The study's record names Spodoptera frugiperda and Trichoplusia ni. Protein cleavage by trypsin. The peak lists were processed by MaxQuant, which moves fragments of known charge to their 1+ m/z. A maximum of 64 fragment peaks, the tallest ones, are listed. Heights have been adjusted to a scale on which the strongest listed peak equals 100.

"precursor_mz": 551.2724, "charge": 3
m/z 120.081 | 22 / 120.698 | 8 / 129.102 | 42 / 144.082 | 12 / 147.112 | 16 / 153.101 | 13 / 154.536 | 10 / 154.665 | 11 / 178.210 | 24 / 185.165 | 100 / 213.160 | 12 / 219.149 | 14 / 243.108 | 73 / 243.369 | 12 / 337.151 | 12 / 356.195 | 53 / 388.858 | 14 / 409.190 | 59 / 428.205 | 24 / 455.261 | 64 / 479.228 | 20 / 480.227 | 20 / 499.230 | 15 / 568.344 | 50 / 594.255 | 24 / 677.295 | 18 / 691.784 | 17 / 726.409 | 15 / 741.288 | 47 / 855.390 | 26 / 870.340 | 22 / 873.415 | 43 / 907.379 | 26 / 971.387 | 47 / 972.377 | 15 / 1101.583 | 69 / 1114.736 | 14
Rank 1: VINQILTEM[+15.9949]DGM[+15.9949]GAK
Confidence: near certain
Mods: oxidation on M9 and oxidation on M12 | Chemical formula: C68H118N18O25S2 | Explained intensity: 50%
Peak annotations:
ion	m/z
a2	185.165
b4	455.261
int(INQ)	356.195
b5	568.344
y7	741.288
y9	971.387
y1-H2O	129.102
y9-CH4SO	907.379
y6	594.255
y8	870.340
y5	479.228
y7-CH4SO	677.295
y1	147.112
b2	213.160